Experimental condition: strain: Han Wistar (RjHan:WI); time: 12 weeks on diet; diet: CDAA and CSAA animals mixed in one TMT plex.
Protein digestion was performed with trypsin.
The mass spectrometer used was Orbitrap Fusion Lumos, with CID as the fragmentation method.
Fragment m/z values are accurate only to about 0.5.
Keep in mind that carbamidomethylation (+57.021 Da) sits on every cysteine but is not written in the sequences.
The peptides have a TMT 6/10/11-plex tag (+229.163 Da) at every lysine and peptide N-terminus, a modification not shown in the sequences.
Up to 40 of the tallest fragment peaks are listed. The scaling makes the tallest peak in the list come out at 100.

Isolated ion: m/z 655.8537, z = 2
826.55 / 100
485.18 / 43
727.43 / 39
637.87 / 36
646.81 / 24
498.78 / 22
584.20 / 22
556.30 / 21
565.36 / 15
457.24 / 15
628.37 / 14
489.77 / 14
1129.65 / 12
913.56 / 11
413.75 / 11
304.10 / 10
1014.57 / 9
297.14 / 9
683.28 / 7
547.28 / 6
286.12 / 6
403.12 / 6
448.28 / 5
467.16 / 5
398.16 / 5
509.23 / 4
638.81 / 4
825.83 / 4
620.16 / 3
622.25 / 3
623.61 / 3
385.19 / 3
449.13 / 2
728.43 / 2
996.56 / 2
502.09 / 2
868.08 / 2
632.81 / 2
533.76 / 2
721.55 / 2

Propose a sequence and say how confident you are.
#1 LDAVVVSTDY: 99%

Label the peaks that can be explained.
297.14 is y2 | 398.16 is y3 | 485.18 is y4 | 584.20 is y5 | 683.28 is y6 | 628.37 is b4 | 727.43 is b5 | 826.55 is b6 | 913.56 is b7 | 1014.57 is b8 | 1129.65 is b9 | 467.16 is y4-H2O | 996.56 is b8-H2O | 646.81 is prec-H2O^2 | 728.43 is b5 iso1

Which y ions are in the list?
y2, y3, y4, y5 and y6.

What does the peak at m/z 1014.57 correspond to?
The ion at m/z 1014.57 is b8, corresponding to the first 8 residues (LDAVVVST), charge 1+.

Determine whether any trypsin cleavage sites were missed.
No, none.